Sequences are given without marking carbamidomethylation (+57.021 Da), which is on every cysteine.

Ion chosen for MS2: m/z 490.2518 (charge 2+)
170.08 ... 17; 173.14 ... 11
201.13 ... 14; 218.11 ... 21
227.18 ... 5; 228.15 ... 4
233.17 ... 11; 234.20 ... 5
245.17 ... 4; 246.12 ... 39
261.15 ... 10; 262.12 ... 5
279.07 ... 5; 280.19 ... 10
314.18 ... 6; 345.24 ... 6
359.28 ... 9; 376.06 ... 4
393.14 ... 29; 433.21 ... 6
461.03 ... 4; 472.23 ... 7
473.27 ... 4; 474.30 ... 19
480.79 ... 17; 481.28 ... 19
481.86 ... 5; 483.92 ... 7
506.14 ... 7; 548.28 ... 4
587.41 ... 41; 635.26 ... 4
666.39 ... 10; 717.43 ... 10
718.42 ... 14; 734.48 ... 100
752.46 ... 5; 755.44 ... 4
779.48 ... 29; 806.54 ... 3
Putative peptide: NMFLEVAR
ID confidence: confident
Mods: none
Theoretical neutral mass: 978.4957 Da
Explained intensity: 57%
Protein match: Thioredoxin domain-containing protein (AB1Y20_003770, A0AB34J8N4)
Taxon: Prymnesium parvum
Observed mass: 978.489 Da
Order taken from the database: V6-R8
Ion assignments: a2 = 218.11, b2 or y2 = 246.12, y3 = 345.24, b3-NH3 = 376.06, b3 = 393.14, y7^2 = 433.21, y4 = 474.30, precursor-H2O^2 = 481.28, b4 = 506.14, y5 = 587.41, b5 = 635.26, y6-NH3 or b6-NH3 = 717.43, y6 = 734.48

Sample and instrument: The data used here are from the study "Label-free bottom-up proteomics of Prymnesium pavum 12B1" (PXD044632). Taxon: Prymnesium parvum. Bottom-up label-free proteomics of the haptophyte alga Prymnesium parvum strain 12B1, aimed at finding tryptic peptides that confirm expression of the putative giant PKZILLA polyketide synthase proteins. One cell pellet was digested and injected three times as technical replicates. Sample details: strain: 12B1; material: lyophilized cell pellet; extract: tryptic peptides (urea/SDS lysate). Digestion was done with trypsin. Spectra were acquired by CID fragmentation; the instrument was Orbitrap Fusion. Fragment m/z values are accurate only to about 0.5.